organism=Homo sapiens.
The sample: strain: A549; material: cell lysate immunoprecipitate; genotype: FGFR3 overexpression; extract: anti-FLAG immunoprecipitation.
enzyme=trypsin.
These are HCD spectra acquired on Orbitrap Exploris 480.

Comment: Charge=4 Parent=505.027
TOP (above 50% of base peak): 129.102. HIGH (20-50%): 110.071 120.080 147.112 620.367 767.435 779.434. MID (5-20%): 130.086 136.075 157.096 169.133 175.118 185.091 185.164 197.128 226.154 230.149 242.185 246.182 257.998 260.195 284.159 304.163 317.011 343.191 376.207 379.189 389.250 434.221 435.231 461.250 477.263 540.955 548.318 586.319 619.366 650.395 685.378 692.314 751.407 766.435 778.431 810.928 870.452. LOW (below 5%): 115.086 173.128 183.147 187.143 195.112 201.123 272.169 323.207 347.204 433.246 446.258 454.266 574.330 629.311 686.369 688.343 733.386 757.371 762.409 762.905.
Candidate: SPVLPSGHHLQIPAHAEVK
Estimated confidence: very high
Mods: none
Elemental formula: C91H145N27O25
Theoretical neutral mass: 2016.0905 Da
Explained intensity: 38%
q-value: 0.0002
Protein's organism: Homo sapiens
Measured neutral mass: 2016.079 Da
Fragment ions: [(129.102, "y1-H2O"), (110.071, "immonium H"), (147.112, "y1"), (751.407, "y7"), (157.096, "a2"), (185.091, "b2"), (130.086, "y1-NH3"), (284.159, "b3"), (540.955, "y15^3"), (810.928, "y15^2"), (376.207, "y7^2"), (246.182, "y2"), (629.311, "int PSGHHL"), (762.905, "y14^2 M+1"), (446.258, "y4"), (762.409, "y14^2"), (195.112, "y5^3"), (733.386, "y7-H2O")]